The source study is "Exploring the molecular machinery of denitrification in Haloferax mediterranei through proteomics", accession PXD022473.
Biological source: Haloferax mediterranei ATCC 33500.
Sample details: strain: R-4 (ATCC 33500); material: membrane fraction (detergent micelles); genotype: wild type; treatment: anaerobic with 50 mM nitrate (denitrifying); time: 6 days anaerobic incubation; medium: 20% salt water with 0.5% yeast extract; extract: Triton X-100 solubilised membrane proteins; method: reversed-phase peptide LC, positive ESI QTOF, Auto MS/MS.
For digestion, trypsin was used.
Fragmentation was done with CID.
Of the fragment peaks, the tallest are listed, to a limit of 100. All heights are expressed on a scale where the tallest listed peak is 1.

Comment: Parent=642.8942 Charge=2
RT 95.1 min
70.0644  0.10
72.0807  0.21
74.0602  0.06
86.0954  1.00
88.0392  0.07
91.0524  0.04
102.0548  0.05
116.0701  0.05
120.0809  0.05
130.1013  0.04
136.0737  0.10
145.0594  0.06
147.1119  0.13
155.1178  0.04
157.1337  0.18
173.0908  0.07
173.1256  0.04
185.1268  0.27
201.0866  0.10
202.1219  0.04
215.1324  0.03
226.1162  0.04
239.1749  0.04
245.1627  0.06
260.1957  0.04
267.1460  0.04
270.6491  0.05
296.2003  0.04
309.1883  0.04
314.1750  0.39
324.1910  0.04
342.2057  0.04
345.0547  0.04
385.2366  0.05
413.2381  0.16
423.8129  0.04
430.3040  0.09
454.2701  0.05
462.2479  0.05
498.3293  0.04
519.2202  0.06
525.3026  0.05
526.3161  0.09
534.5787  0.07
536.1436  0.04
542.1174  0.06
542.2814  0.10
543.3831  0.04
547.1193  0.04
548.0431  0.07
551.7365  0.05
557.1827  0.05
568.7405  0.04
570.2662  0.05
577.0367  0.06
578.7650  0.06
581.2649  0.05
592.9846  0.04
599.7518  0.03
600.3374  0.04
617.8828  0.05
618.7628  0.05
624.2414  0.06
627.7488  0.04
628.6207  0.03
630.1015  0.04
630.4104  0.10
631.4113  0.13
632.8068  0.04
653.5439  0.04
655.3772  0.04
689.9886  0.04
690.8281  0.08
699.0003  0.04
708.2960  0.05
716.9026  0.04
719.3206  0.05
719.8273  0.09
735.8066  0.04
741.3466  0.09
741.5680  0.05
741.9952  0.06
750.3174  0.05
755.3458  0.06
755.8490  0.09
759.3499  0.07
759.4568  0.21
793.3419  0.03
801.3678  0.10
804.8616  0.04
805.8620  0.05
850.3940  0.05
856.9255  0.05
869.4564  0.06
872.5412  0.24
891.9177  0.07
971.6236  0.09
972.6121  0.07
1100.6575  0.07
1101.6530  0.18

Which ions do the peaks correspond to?
immonium L/I = 86.0954; b3 = 314.1750; b2 = 185.1268; y8 = 872.5412; immonium V = 72.0807; y7 = 759.4568; a2 = 157.1337; b4 = 413.2381; y1 = 147.1119; y6 = 630.4104; int AE = 201.0866; y4 = 430.3040; y9 = 971.6236; b5 = 526.3161; y10 = 1100.6575; int AE-CO = 173.0908; immonium E = 102.0548; y2 = 260.1957; b6 = 655.3772; a5 = 498.3293; y5 = 543.3831

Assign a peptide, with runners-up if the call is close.
1) IAEVLESLGLIK, probability 99%